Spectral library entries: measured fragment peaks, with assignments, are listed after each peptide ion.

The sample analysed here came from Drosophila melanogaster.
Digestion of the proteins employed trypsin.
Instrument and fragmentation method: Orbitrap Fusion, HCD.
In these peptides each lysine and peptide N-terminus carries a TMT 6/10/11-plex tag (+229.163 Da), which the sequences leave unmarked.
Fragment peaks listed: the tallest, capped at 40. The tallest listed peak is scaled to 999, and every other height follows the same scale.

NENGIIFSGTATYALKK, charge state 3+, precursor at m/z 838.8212
120.081 180 <F immonium>
136.075 98 <Y immonium>
175.118 93
230.169 999 <whole tag>
248.180 84
316.217 76 <a1>
344.212 186 <b1>
376.274 513 <y1>
423.811 73 <y3^2>
435.746 80
445.259 118 <a2>
459.329 109 <y4^2>
473.254 217 <b2>
523.341 70
540.861 111 <y5^2>
587.297 190 <b3>
591.385 122 <y6^2>
644.318 578 <b4>
729.407 292 <a5>
733.531 268 <y2>
749.453 72 <y10^2>
749.953 106 <y10^2 M+1>
757.402 923 <b5>
822.986 68 <y11^2>
823.488 122 <y11^2 M+1>
833.150 103 <precursor-NH3^3>
846.615 261 <y3>
870.485 605 <b6>
880.029 84
917.652 243 <y4>
1017.553 172 <b7>
1080.714 167 <y5>
1104.585 85 <b8>
1179.164 243
1181.761 120 <y6>
1252.802 92 <y7>
1410.868 73 <y9>
1411.866 86 <y9 M+1>
1497.900 95 <y10>
1645.971 68
Assignment confidence: secure, 99%

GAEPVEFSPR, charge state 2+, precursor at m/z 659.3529
120.081 238 <F immonium>
140.082 80
158.092 101 <y1-NH3>
175.119 209 <y1>
212.139 87
230.170 503 <whole tag>
248.180 87
255.144 663 <y2-NH3>
272.171 267 <y2>
287.191 165 <b1>
292.665 101
326.170 148 <int. EPV>
330.233 184 <a2>
342.176 142 <y3-NH3>
358.228 270 <b2>
359.202 90 <y3>
459.275 291 <a3>
487.270 999 <b3>
506.271 523 <y4>
584.323 189 <b4>
644.347 129
650.347 104 <precursor-H2O^2>
655.396 187 <a5>
683.391 434 <b5>
784.438 193 <a6>
812.433 919 <b6>
831.434 788 <y7>
931.507 96 <a7>
959.501 214 <b7>
1018.539 77 <a8>
1028.522 78 <b8-H2O>
1031.514 103 <y9>
1046.533 183 <b8>
1088.534 197
1142.546 111
1143.547 115
1145.556 90
1159.571 505
1160.572 786
1162.579 689
Assignment confidence: secure, 99%

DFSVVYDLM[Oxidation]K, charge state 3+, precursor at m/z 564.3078
120.081 61 <F immonium>
136.075 595 <Y immonium>
201.123 77
230.159 103 <y2-CH4SO^2>
230.169 212 <whole tag>
235.143 41
262.158 40 <y2^2>
279.096 109 <int. YD>
286.701 61 <y3-CH4SO^2>
318.700 71 <y3^2>
345.196 91 <b1>
376.274 546 <y1>
378.165 43 <int. VYD>
432.288 42
459.311 481 <y2-CH4SO>
492.264 120 <b2>
523.309 372 <y2>
551.301 69 <a3>
561.285 157 <b3-H2O>
572.395 256 <y3-CH4SO>
579.296 690 <b3>
588.336 56
636.393 126 <y3>
650.369 309 <a4>
660.354 163 <b4-H2O>
678.364 999 <b4>
687.422 242 <y4-CH4SO>
700.418 44
701.420 129
702.422 131
718.374 61
749.437 64 <a5>
751.420 128 <y4>
777.432 555 <b5>
814.504 61
815.507 87
832.474 46
850.485 177 <y5-CH4SO>
914.483 53 <y5>
1055.521 228 <b7>
Assignment confidence: secure, 99%